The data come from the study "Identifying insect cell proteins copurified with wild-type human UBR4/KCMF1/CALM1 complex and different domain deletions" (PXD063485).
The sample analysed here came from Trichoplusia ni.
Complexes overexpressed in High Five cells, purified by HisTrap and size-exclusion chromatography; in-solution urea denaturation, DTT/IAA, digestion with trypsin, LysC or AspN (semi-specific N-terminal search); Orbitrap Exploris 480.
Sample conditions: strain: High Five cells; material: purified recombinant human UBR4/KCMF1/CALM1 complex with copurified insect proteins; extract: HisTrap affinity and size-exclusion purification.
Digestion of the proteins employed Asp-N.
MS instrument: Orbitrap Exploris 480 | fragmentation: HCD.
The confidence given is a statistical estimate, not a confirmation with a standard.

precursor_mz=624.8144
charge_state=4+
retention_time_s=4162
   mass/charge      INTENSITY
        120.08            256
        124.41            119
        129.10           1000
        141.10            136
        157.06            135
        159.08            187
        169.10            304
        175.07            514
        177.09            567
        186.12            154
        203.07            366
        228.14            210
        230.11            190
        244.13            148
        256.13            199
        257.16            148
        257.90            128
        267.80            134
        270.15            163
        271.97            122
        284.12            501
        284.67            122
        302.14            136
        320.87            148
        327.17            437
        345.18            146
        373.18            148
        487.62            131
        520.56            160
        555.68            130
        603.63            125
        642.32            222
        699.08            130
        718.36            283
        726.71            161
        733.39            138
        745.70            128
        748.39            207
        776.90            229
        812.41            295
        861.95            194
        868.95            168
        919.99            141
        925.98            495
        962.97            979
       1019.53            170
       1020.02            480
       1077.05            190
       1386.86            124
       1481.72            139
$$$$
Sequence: DSVAGKLGPDGKVHTEFGEINPATG
Certainty: 0.90
Mods: none; Elemental formula: C108H170N30O38; Monoisotopic mass: 2495.2292 Da; Precursor error: -0.3 ppm; Backbone bonds with an ion: 7 of 24; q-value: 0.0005; Order not shown by the fragments: D1-S2, G5-E19, P22-A23, T24-G25
Identified fragments: 120.08 [immonium F] | 141.10 [internal PA-CO] | 159.08 [y2-H2O] | 169.10 [internal PA] | 175.07 [a2] | 177.09 [y2] | 186.12 [internal GK] | 203.07 [b2] | 228.14 [internal IN] | 230.11 [y3-H2O] | 257.16 [internal AGK] | 270.15 [internal PAT] | 284.12 [b3-H2O] | 302.14 [b3] | 327.17 [y4-H2O] | 345.18 [y4] | 373.18 [b4] | 642.32 [b19^3] | 962.97 [b19^2] | 1019.53 [b20^2] | 1481.72 [y14-H2O]